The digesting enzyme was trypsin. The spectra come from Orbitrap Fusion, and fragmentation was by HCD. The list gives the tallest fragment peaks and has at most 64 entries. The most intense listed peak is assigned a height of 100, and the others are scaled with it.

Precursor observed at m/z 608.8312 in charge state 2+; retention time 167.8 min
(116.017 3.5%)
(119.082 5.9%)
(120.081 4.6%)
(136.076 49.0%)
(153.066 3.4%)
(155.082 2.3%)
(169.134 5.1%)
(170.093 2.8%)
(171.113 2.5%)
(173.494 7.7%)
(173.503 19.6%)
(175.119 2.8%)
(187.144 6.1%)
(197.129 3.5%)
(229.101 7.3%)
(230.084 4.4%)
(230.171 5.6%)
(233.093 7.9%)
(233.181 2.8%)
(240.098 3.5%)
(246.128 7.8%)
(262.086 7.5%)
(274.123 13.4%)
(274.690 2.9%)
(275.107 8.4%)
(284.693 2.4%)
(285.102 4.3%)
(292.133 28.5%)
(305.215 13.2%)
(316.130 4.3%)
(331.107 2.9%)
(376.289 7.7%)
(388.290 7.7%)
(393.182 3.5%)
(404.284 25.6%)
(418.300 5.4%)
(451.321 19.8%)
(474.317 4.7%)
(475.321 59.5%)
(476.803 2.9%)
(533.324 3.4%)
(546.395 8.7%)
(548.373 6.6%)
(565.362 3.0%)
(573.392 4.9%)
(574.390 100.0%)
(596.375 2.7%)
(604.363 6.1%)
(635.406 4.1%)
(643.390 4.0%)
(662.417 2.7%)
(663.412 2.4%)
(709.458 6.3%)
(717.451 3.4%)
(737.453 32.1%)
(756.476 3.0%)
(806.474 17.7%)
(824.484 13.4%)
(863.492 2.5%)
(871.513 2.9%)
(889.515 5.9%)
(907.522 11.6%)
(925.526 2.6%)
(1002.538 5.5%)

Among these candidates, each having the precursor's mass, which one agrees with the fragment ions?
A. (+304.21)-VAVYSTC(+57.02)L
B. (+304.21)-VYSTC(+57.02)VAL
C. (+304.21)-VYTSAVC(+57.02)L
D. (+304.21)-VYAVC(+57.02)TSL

Select A ((+304.21)-VAVYSTC(+57.02)L). A count of matched b and y ions gives 8 for A, 1 for B, 3 for C and 2 for D.

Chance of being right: 99%
Fragment ions: y(2) +C(+57.02)L (292.133), y(3) +T (393.182), b(1) +(+304.21)-V (404.284), b(2) +A (475.321), b(3) +V (574.390), b(4) +Y (737.453), b(5) +S (824.484), b(6) +T (925.526), y(2)-H2O (274.123), b(5)-H2O (806.474), b(6)-H2O (907.522), a(1) (376.289), a(3) (546.395), a(4) (709.458), AV internal (171.113), TC(+57.02) internal (262.086), immonium Y (136.076), tag ion (305.215)